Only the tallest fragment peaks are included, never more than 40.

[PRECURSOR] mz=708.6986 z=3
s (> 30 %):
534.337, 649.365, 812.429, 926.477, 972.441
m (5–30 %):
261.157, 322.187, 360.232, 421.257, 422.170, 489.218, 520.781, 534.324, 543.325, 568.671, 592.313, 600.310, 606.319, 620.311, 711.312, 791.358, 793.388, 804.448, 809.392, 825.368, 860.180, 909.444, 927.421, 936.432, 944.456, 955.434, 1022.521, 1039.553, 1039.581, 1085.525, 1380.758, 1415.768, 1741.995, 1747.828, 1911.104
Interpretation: LFVYNDGYLLNYDLVFR
Assignment confidence: 0.99
Other candidates: none
Modified residues: none; Chemical formula: C103H146N22O27; Monoisotopic mass: 2123.0728 Da; Protein match: Olfactomedin 4 (OLFM4, F1MVJ8)
What each peak is:
| m/z | ion |
|---|---|
| 926.477 | y7 |
| 649.365 | y5 |
| 812.429 | y6 |
| 534.337 | y4 |
| 972.441 | b8 |
| 1085.525 | b9 |
| 322.187 | y2 |
| 809.392 | b7 |
| 1022.521 | y8-NH3 |
| 1747.828 | y14-NH3 |
| 1039.553 | y8 |
| 791.358 | b7-H2O |
| 955.434 | b8-NH3 |
| 909.444 | y7-NH3 |
| 620.311 | b5-NH3 |
| 421.257 | y3 |
| 261.157 | b2 |
| 360.232 | b3 |

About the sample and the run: The sample comes from Bos taurus. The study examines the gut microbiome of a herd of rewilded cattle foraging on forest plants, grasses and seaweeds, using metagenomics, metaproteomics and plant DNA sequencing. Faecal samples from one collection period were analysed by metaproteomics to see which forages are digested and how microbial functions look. The sample: material: feces; setting: rewilded free-ranging herd, forest and coastal foraging; extract: microbial cell protein, in-gel tryptic digest. Enzyme used for proteolysis: trypsin. Instrument = timsTOF Pro.